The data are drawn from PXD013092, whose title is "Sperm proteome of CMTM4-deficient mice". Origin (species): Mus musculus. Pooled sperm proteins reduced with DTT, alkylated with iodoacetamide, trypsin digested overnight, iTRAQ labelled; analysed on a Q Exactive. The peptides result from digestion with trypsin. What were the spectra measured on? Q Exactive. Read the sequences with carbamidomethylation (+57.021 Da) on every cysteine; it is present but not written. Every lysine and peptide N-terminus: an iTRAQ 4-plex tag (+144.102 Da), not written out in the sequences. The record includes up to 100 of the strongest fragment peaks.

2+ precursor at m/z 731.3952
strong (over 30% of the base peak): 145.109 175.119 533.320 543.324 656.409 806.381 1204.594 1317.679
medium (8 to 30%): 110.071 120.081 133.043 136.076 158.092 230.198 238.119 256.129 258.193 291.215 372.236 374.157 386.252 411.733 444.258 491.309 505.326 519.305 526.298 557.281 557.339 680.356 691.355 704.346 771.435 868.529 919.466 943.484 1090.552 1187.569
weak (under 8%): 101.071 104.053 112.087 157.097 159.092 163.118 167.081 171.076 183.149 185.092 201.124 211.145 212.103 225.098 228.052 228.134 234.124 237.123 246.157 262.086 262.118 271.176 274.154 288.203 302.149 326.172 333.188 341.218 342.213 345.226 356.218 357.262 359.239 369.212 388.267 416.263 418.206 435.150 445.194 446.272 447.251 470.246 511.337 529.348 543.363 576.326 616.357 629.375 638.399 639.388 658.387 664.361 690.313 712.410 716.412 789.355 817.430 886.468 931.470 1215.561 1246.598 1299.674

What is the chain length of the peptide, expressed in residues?
It has 12 residues.

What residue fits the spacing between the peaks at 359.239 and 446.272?
Gap: 87.033 | Match: serine (S) | Residue mass: 87.032

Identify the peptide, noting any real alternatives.
- LNFGDDIPSALR 0.99

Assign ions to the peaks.
y1 (175.119); y2 (288.203); y3 (359.239); y4 (446.272); y5 (543.324); y6 (656.409); y7 (771.435); y8 (886.468); y9 (943.484); y10 (1090.552); y11 (1204.594); b1 (258.193); b2 (372.236); b3 (519.305); b4 (576.326); b5 (691.355); b6 (806.381); b7 (919.466); y1-NH3 (158.092); y2-NH3 (271.176); y3-NH3 (342.213); y5-NH3 (526.298); y6-H2O (638.399); y6-NH3 (639.388); y11-NH3 (1187.569); b6-NH3 (789.355); a1 (230.198); a3 (491.309); int PS-CO (157.097); int PS-H2O (167.081); int IP-CO (183.149); int PS (185.092); int IP (211.145); int NF-CO (234.124); int PSA-H2O (238.119); int PSA (256.129); int NF (262.118); int DIP (326.172); int IPSA (369.212); int FGDD (435.150); Imm-R-NH3 (112.087); Imm-F (120.081); whole tag (145.109)

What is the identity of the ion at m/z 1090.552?
It is y10 at m/z 1090.552: the last 10 residues (FGDDIPSALR), charge 1+.

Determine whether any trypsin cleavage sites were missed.
There are none.

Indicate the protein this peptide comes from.
E3 ubiquitin-protein ligase CHIP (Stub1, Q9WUD1), residues 130 to 141.

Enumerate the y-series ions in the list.
y1, y2, y3, y4, y5, y6, y7, y8, y9, y10 and y11.